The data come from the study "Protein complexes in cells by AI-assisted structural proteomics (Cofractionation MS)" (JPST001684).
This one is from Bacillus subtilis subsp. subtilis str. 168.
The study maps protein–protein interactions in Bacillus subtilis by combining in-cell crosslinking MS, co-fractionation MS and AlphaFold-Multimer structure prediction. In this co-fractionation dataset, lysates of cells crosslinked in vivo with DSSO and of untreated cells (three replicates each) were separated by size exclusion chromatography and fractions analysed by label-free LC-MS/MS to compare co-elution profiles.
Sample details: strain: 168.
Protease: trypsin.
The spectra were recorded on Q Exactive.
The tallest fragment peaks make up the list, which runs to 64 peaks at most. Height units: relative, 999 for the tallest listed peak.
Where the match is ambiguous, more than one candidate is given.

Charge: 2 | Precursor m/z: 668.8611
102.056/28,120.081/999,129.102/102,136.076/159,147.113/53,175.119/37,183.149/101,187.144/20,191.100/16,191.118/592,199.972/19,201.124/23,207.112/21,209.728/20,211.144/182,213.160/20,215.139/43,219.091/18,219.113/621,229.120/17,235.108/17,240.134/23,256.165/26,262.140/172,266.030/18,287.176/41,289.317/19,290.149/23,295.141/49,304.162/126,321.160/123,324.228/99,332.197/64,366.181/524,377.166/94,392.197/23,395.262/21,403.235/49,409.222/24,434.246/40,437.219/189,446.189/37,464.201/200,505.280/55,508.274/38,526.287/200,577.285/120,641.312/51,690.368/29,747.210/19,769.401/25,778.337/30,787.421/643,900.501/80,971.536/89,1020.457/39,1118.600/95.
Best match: AFFALPLLSN(deam)DK
Estimated probability: 0.99
Next best: nothing close
Error: +0.1 ppm; Matched intensity: 82%; Bonds covered: 10 of 11; Protein's organism: Bacillus subtilis
Interpreted peaks:
102.056/28 <n/a>,120.081/999 <imm F>,129.102/102 <y1-H2O>,136.076/159 <n/a>,147.113/53 <y1>,175.119/37 <n/a>,183.149/101 <int. LP-CO>,187.144/20 <n/a>,191.100/16 <n/a>,191.118/592 <a2>,199.972/19 <n/a>,201.124/23 <int. LS>,207.112/21 <n/a>,209.728/20 <n/a>,211.144/182 <int. LP>,213.160/20 <n/a>,215.139/43 <n/a>,219.091/18 <n/a>,219.113/621 <b2>,229.120/17 <n/a>,235.108/17 <n/a>,240.134/23 <n/a>,256.165/26 <n/a>,262.140/172 <y2>,266.030/18 <n/a>,287.176/41 <n/a>,289.317/19 <n/a>,290.149/23 <n/a>,295.141/49 <n/a>,304.162/126 <n/a>,321.160/123 <n/a>,324.228/99 <int. LPL>,332.197/64 <int. FAL>,366.181/524 <b3>,377.166/94 <y3>,392.197/23 <n/a>,395.262/21 <n/a>,403.235/49 <n/a>,409.222/24 <a4>,434.246/40 <n/a>,437.219/189 <b4>,446.189/37 <y4-H2O>,464.201/200 <y4>,505.280/55 <n/a>,508.274/38 <n/a>,526.287/200 <int. PLLSN(deam)>,577.285/120 <y5>,641.312/51 <int. PLLSN(deam)D>,690.368/29 <y6>,747.210/19 <n/a>,769.401/25 <n/a>,778.337/30 <n/a>,787.421/643 <y7>,900.501/80 <y8>,971.536/89 <y9>,1020.457/39 <n/a>,1118.600/95 <y10>.